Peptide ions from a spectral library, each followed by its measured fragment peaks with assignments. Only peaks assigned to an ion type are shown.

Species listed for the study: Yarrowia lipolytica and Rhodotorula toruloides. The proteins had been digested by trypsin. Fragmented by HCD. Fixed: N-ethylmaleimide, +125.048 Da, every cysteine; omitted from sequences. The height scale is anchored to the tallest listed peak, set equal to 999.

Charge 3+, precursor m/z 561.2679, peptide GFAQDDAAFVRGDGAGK
[
[739.354, 999] y15 2+;
[639.806, 933] y13 2+;
[177.101, 823] a2;
[703.836, 529] y14 2+;
[695.322, 494] b14-H2O 2+;
[120.080, 352] imm(F);
[205.096, 352] b2;
[582.293, 260] y12 2+;
[524.780, 197] y11 2+;
[694.830, 158] y14-H2O 2+;
[332.192, 133] y4;
[906.471, 117] y9;
[276.133, 112] b3;
[200.102, 112] internal-AQ;
[489.261, 105] y10 2+;
[977.517, 89] y10;
[1278.606, 85] y13;
[129.101, 68] y1-H2O;
[453.743, 65] y9 2+;
[660.336, 62] y7;
[204.133, 58] y2;
[147.112, 55] y1;
[630.798, 55] y13-H2O 2+;
[1048.545, 51] y11;
[493.235, 47] y15 3+;
[469.557, 45] y14 3+;
[1163.574, 45] y12;
[555.265, 42] precursor-H2O 3+;
[730.840, 41] b15-H2O 2+;
[759.403, 41] y8;
[504.239, 30] y6
]
Match probability: 0.99

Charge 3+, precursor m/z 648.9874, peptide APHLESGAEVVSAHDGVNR
[
[592.959, 999] y17 3+;
[855.406, 208] y8;
[763.863, 166] y15 2+;
[820.404, 143] y16 2+;
[625.309, 136] y18 3+;
[888.934, 122] y17 2+;
[697.337, 108] y6;
[892.414, 94] b9;
[954.473, 86] y9;
[991.482, 74] b10;
[699.341, 73] y14 2+;
[445.251, 71] y4;
[349.172, 65] y6 2+;
[560.278, 62] y5;
[306.155, 61] b3;
[768.372, 60] y7;
[110.070, 59] imm(H);
[251.149, 58] internal-HL;
[642.985, 56] precursor-H2O 3+;
[428.207, 54] y8 2+;
[477.741, 49] y9 2+;
[223.154, 39] internal-HL-CO;
[496.246, 32] b10 2+;
[527.274, 31] y10 2+;
[1053.544, 28] y10;
[655.823, 28] y13 2+;
[419.239, 27] b4;
[754.859, 26] y15-H2O 2+;
[384.691, 26] y7 2+;
[141.101, 25] a2;
[288.145, 23] b3-H2O;
[446.711, 22] b9 2+;
[548.280, 22] b5;
[169.096, 21] b2;
[591.800, 18] y11 2+;
[235.118, 17] internal-PH;
[391.245, 16] a4;
[750.856, 16] b15 2+;
[763.373, 15] b8;
[1182.578, 15] y11;
[1090.552, 14] b11;
[175.118, 14] y1;
[380.192, 12] internal-HLE;
[580.290, 12] b12-H2O 2+;
[811.400, 11] y16-H2O 2+;
[838.382, 11] y8-NH3
]
Match probability: 0.99

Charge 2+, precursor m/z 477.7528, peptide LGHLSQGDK
[
[110.070, 999] imm(H);
[392.700, 565] y7 2+;
[647.335, 240] y6;
[421.210, 229] y8 2+;
[534.251, 189] y5;
[308.170, 183] b3;
[841.417, 71] y8;
[468.746, 69] precursor-H2O 2+;
[147.111, 67] y1;
[129.101, 62] y1-H2O;
[808.394, 49] b8;
[130.085, 45] y1-NH3;
[319.159, 43] y3;
[251.150, 39] internal-HL;
[195.086, 37] internal-GH;
[784.393, 31] y7;
[262.137, 24] y2;
[508.287, 20] b5;
[290.161, 20] b3-H2O;
[430.192, 19] y4-NH3;
[223.156, 16] internal-HL-CO
]
Match probability: 0.99

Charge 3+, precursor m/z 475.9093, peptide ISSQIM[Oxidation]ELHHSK
[
[656.818, 999] y11 2+;
[613.303, 446] y10 2+;
[624.819, 281] y11-CH4SO 2+;
[750.382, 262] y6;
[897.422, 199] y7;
[647.813, 196] y11-H2O 2+;
[173.127, 177] a2;
[505.757, 155] y8 2+;
[1010.505, 155] y8;
[371.202, 134] y3;
[508.261, 130] y4;
[581.303, 129] y10-CH4SO 2+;
[833.424, 128] y7-CH4SO;
[216.097, 124] internal-SQ;
[201.122, 114] b2;
[561.272, 111] y9-NH3 2+;
[234.143, 92] y2;
[560.782, 77] y9-H2O 2+;
[569.786, 75] y9 2+;
[604.296, 74] y10-H2O 2+;
[946.508, 73] y8-CH4SO;
[449.214, 64] y7 2+;
[621.344, 59] y5;
[303.129, 55] internal-SSQ;
[147.111, 43] y1;
[473.758, 43] y8-CH4SO 2+;
[416.213, 40] b4;
[129.101, 39] y1-H2O;
[110.070, 34] imm(H);
[275.123, 33] internal-HH;
[285.118, 32] internal-SSQ-H2O;
[353.190, 30] y3-H2O;
[879.412, 27] y7-H2O
]
Match probability: 0.99

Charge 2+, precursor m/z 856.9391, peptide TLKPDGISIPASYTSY
[
[788.346, 999] y7;
[925.535, 800] b9;
[269.112, 257] y2;
[725.419, 193] b7;
[907.525, 192] b9-H2O;
[182.080, 161] y1;
[1343.719, 160] b13;
[189.086, 140] internal-TS;
[136.075, 138] imm(Y);
[1444.769, 122] b14;
[1093.626, 120] b11;
[370.160, 114] y3;
[1180.660, 114] b12;
[520.241, 112] internal-PASYT;
[770.331, 111] y7-H2O;
[256.128, 107] internal-PAS;
[238.117, 87] internal-PAS-H2O;
[419.191, 83] internal-PASY;
[812.454, 82] b8;
[897.538, 82] a9;
[1370.648, 78] y13;
[187.143, 76] a2;
[757.397, 75] b15-H2O 2+;
[251.102, 68] y2-H2O;
[607.272, 67] internal-PASYTS;
[583.308, 64] internal-PDGISI;
[1162.648, 64] b12-H2O;
[352.149, 64] y3-H2O;
[533.220, 60] y4;
[722.882, 59] b14 2+;
[1498.749, 57] y14;
[713.881, 51] b14-H2O 2+;
[383.193, 46] internal-PDGI;
[847.926, 45] precursor-H2O 2+;
[215.139, 44] b2;
[470.224, 42] internal-PDGIS;
[620.253, 42] y5;
[161.091, 38] internal-TS-CO
]
Match probability: 0.99